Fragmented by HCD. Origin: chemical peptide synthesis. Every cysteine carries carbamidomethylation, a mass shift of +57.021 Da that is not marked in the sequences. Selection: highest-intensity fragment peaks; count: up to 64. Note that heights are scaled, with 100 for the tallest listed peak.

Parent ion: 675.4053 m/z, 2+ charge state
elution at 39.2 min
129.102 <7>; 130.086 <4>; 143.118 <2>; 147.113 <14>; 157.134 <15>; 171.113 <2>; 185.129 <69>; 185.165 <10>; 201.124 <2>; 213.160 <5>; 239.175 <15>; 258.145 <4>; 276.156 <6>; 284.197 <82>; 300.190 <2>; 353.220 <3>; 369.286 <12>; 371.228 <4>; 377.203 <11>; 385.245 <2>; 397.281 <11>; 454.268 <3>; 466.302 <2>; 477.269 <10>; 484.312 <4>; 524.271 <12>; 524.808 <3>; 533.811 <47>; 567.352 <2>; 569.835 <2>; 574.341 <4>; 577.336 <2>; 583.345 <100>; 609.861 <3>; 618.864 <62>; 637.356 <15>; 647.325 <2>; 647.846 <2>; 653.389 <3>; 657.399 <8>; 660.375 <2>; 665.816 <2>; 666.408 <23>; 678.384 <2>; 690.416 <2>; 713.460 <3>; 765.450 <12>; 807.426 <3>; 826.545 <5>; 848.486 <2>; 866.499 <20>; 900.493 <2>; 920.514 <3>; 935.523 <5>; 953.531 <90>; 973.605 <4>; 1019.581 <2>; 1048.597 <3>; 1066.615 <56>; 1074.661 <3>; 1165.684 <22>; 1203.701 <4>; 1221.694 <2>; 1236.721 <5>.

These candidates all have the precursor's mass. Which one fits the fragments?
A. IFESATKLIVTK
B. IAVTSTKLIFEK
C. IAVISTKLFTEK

C
Match counts for b and y ions: 4 for A, 13 for B and 24 for C.

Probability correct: 99%
Fragment annotation: 129.102 y1-18; 130.086 y1-17; 143.118 int(AV-28); 147.113 y1; 157.134 a2; 171.113 int(AV); 185.129 b2; 185.165 int(VI-28); 201.124 int(IS); 213.160 int(VI); 258.145 y2-18; 276.156 y2; 284.197 b3; 300.190 int(VIS); 369.286 a4; 371.228 int(AVIS); 377.203 y3; 397.281 b4; 466.302 b5-18; 477.269 y8^2+; 484.312 b5; 524.271 y4; 524.808 y9-18^2+; 533.811 y9^2+; 567.352 b6-18; 574.341 y10-18^2+; 583.345 y10^2+; 609.861 y11-18^2+; 618.864 y11^2+; 637.356 y5; 713.460 b7; 765.450 y6; 826.545 b8; 848.486 y7-18; 866.499 y7; 935.523 y8-18; 953.531 y8; 973.605 b9; 1048.597 y9-18; 1066.615 y9; 1074.661 b10; 1165.684 y10; 1203.701 b11; 1236.721 y11